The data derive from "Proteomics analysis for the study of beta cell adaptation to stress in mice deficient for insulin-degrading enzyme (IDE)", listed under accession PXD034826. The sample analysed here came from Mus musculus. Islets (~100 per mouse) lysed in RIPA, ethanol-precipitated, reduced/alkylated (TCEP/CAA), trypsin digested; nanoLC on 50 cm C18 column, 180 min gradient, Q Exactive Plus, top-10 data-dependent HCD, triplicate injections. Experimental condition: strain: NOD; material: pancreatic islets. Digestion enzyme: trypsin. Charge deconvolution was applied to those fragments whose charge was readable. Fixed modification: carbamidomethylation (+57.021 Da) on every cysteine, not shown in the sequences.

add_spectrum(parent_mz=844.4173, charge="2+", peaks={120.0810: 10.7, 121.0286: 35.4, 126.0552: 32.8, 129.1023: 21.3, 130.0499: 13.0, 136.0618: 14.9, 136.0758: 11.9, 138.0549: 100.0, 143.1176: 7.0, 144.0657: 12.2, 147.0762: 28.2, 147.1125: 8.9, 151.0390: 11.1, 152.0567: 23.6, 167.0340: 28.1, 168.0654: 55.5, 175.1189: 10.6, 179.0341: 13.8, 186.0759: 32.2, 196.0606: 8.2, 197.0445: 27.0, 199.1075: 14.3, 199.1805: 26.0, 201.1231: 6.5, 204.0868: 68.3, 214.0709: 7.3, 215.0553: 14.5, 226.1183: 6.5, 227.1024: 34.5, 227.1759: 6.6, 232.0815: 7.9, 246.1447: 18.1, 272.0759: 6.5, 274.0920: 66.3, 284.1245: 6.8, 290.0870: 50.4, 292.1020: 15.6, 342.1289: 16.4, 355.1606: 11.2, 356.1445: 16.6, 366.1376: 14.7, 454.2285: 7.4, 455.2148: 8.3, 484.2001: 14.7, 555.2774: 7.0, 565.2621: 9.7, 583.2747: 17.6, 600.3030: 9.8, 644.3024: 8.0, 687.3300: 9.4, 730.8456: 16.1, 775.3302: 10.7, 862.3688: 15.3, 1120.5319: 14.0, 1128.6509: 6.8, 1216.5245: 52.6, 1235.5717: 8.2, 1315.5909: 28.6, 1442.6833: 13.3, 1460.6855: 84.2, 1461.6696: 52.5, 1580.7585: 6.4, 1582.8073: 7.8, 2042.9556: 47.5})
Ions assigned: 130.05: y1-NH3; 147.08: y1; 199.18: a2; 227.18: b2; 246.14: y2; 583.27: y5-NH3; 600.30: y5; 687.33: y6; 1120.53: y11; 1235.57: y12; 1442.68: b14; 1461.67: y14
Leading candidate: LIPEDGPAAHSPEQVQ (fairly high)
Formula: C73H114N20O26; Precursor error: -0.8 ppm; Backbone bonds with an ion: 7 of 15; Organism: Mus musculus; Termini: one end was not made by the enzyme